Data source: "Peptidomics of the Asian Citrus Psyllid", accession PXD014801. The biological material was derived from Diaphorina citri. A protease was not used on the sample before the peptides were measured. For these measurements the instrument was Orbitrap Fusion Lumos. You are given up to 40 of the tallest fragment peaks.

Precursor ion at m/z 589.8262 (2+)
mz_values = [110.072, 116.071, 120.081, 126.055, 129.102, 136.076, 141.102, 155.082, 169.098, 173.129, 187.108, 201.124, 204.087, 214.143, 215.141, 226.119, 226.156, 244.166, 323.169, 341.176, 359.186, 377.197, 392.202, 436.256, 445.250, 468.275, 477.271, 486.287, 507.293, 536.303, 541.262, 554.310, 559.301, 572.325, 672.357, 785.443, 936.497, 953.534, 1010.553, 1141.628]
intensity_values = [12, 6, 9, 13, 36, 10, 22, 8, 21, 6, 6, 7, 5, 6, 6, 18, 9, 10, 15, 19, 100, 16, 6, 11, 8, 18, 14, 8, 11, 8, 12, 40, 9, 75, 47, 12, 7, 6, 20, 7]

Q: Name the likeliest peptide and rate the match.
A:
* APGPALPKEDAL (confidence 0.99)

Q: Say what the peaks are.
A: 672.357: y6 | 785.443: y7 | 953.534: y9 | 477.271: y9++ | 1010.553: y10 | 554.310: y11++ | 169.098: b2 | 226.119: b3 | 323.169: b4 | 507.293: b6 | 936.497: y9-NH3 | 141.102: a2 | 436.256: internal PGPAL | 541.262: internal PKEDA

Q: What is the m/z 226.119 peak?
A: m/z 226.119 = b3; the first 3 residues (APG), charge 1+.

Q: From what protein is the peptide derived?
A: Chemosensory protein 7 (CSP7, A0A7T3UZC3), residues 189 to 200; number of other genes with the same peptide: 1.

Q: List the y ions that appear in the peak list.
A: y6, y7, y9, y10 and y11.